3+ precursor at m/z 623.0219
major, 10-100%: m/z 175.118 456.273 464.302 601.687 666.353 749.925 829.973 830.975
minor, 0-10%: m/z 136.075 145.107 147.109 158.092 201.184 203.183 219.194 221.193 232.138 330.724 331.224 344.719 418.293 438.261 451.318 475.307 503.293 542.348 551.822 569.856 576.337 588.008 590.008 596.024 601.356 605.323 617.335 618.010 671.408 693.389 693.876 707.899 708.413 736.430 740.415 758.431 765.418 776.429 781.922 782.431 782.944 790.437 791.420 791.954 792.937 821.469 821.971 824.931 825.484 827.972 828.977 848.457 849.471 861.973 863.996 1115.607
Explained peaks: 601.687 precursor-CH4SO^3+; 175.118 y1; 666.353 y6; 1115.607 y11-CH4SO; 418.293 b1; 848.457 y8-CH4SO; 503.293 y5; 344.719 b3^2+; 781.922 b12-NH3^2+; 765.418 y7; 601.356 b8^2+; 136.075 Imm-Y; 825.484 b5-NH3; 158.092 y1-NH3; 671.408 b3-NH3; 551.822 b7^2+; 790.437 b12^2+; 617.335 precursor-NH3^3+
Best match: (itraq8)-LNRPGIM(ox)VYGGTIR
Est. probability: 0.99
Modified residues: an iTRAQ 8-plex tag on the N-terminus and oxidation on M7
Explained intensity: 43%
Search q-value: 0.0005
Protein: Dihydroxy-acid/6-phosphogluconate dehydratase N-terminal domain-containing protein (PTTT1_LOCUS13352, A0A8J9X4X7)
Position in protein: 128-141
Protein's organism: Phaeodactylum tricornutum
Order not shown by the fragments: N2-R3, P4-M7, G10-T12

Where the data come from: Sampled organism(s): Phaeodactylum tricornutum. Conditions of this sample: material: cells. Cleaved with trypsin. Acquisition instrument: LTQ Orbitrap Velos.